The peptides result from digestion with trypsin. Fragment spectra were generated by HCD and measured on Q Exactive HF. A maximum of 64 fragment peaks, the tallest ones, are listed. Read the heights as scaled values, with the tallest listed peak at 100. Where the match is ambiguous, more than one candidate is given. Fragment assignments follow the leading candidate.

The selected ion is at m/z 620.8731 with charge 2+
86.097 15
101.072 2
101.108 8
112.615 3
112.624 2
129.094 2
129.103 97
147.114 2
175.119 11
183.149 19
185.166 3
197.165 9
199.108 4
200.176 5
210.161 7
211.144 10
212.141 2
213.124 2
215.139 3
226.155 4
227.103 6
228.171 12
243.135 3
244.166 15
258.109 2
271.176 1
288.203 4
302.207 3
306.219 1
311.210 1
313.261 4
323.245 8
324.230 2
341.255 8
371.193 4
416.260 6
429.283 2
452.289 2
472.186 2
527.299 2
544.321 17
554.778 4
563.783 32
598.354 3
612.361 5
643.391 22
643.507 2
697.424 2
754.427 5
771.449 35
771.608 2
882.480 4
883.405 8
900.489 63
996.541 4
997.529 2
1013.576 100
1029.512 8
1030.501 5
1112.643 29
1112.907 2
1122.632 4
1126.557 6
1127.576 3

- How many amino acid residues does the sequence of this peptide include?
  It has 10 residues.

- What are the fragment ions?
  {"86.10": "immonium L/I", "101.07": "immonium Q", "101.11": "a1", "175.12": "y1", "200.18": "a2", "210.16": "b2-H2O", "211.14": "b2-NH3", "215.14": "internal IE-CO", "228.17": "b2", "243.14": "internal IE", "258.11": "internal EQ", "271.18": "y2-NH3", "288.20": "y2", "313.26": "a3", "323.25": "b3-H2O", "324.23": "b3-NH3", "341.26": "b3", "371.19": "internal IEQ", "416.26": "y3", "452.29": "b4-H2O", "527.30": "y4-NH3", "544.32": "y4", "598.35": "b5", "612.36": "prec-NH3²⁺", "643.39": "y5", "697.42": "b6", "754.43": "y6-NH3", "771.45": "y6", "882.48": "y7-H2O", "900.49": "y7", "996.54": "y8-NH3", "1013.58": "y8", "1112.64": "y9"}

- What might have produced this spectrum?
  KVIEQVQQIR (0.99)

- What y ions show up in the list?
  y1, y2, y3, y4, y5, y6, y7, y8 and y9.

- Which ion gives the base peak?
  m/z 1013.576 is due to y8, that is, the last 8 residues (IEQVQQIR), charge 1+.

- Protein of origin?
  Fibrinogen alpha chain (A0A452RFM8, Ursus americanus), residues 144 to 153 (other genes whose proteins hold it: 2).

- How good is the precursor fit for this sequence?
  Calc. m/z 620.8722, error +1.4 ppm.